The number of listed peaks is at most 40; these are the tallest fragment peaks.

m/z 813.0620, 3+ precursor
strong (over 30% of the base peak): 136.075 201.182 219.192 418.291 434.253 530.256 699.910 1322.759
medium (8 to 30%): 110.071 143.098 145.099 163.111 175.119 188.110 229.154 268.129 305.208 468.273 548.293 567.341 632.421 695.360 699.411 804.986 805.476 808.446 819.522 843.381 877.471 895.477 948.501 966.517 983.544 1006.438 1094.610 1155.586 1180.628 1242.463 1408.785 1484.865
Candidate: [iTRAQ8plex]-YVTEETQYLYPTDPEER - 90%
Mods: an iTRAQ 8-plex tag on the N-terminus | Chemical formula: C102[13C]7H161N24[15N]O38 | Error: +0.1 ppm | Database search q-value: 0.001 | From protein: Glutathione S-transferase 1 (C7M84_002251, A0A3R7PW98) | Species: Penaeus vannamei | Observed mass: 2436.164 Da | Order taken from the database: T3-Q7, Y8-L9, P11-D13, P14-E16
Interpreted peaks: {"530.26": "y(4)", "136.08": "immonium Y", "843.38": "y(7)", "1155.59": "b(7)", "175.12": "y(1)", "567.34": "b(2)", "468.27": "b(1)", "1006.44": "y(8)"}

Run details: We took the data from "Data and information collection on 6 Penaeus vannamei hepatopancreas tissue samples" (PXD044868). Sample source (organism): Penaeus vannamei. Conditions of this sample: material: hepatopancreas; treatment: white spot syndrome virus infection; time: 12 h post infection. The digestion used trypsin. Data were collected on Q Exactive HF.